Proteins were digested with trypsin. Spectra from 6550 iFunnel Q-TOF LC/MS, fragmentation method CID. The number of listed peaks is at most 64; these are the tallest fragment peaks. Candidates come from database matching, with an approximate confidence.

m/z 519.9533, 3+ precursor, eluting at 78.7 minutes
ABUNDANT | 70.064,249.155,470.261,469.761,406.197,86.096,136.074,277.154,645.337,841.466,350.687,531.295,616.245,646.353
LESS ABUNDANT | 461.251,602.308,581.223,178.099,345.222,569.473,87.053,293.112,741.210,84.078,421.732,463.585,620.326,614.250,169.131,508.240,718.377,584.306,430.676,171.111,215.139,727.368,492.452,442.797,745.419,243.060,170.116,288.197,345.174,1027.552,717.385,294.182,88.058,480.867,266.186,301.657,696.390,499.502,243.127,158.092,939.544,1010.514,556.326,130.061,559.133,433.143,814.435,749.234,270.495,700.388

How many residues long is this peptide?
13 amino acid residues.

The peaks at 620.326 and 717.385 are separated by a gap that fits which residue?
Here the gap is 97.059, a match for proline (P) with its residue mass of 97.053.

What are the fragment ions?
  70.064 imm(P)
  249.155 a2
  469.761 y8^2
  406.197 b3
  86.096 imm(L/I)
  136.074 imm(Y)
  277.154 b2
  645.337 y5
  841.466 y7
  531.295 y4
  461.251 y8-NH3^2
  602.308 b5-H2O
  345.222 y3
  293.112 internal YE
  620.326 b5
  171.111 internal GI
  215.139 internal IT
  1027.552 b9
  717.385 b6
  294.182 internal PPV
  158.092 y1-NH3
  1010.514 b9-NH3
  814.435 b7

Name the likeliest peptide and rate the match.
LYEITPPVNWGIR (0.99)

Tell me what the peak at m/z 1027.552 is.
m/z 1027.552, ion b9, the first 9 residues (LYEITPPVN), charge 1+.